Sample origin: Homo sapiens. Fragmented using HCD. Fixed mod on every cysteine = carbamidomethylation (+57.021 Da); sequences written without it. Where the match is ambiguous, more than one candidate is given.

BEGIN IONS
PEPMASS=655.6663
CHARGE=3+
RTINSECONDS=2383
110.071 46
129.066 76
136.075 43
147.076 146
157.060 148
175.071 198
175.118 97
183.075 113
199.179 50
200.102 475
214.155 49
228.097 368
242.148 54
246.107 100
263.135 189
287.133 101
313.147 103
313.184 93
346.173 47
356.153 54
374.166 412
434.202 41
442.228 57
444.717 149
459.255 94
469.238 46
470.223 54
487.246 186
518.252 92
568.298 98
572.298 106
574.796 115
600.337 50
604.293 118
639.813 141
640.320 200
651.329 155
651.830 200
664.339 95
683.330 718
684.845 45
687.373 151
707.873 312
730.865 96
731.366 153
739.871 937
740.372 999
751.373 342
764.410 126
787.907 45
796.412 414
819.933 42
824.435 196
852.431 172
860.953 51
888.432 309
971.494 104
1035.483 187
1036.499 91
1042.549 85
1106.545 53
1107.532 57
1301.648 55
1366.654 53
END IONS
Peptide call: SSAQIISATAFHSSM[+15.9949]ALAR (prob. 0.99)
Calculated monoisotopic mass: 1963.9786 Da | Precursor mass error: -0.8 ppm | Bond coverage: 13 of 18 | Protein: Transcriptional enhancer factor TEF-3 (TEAD4, Q15561) | Residues: 134-152 | Species: Homo sapiens | Precursor neutral mass: 1963.977 Da | Order not fixed by the main ion series: S14-A18
Labelled peaks: 740.372 is y14++ isotope; 739.871 is y14++; 683.330 is y13++; 200.102 is internal AQ; 796.412 is y15++; 374.166 is b4+; 228.097 is b3-H2O+; 751.373 is y7+; 707.873 is y14-CH4SO++; 888.432 is y8+; 640.320 is y12++ isotope; 651.830 is b13++ isotope; 175.071 is b2+; 824.435 is y8-CH4SO+; 487.246 is b5+; 651.329 is b13++; 731.366 is y14-NH3++; 687.373 is b7+; 444.717 is y8++; 157.060 is b2-H2O+; 147.076 is a2+; 639.813 is y12++; 764.410 is y15-CH4SO++; 604.293 is y11++; 572.298 is y11-CH4SO++; 287.133 is internal SAQ; 246.107 is b3+; 175.118 is y1+; 730.865 is y14-H2O++; 664.339 is y6+; 459.255 is a5+; 313.184 is internal AQI; 518.252 is y9++; 1301.648 is b13+; 470.223 is b5-NH3+; 242.148 is internal QI; 356.153 is b4-H2O+; 1106.545 is y10+; 600.337 is b6+; 214.155 is internal QI-CO; 346.173 is a4+; 110.071 is immonium H; 469.238 is b5-H2O+; 787.907 is y15-NH3++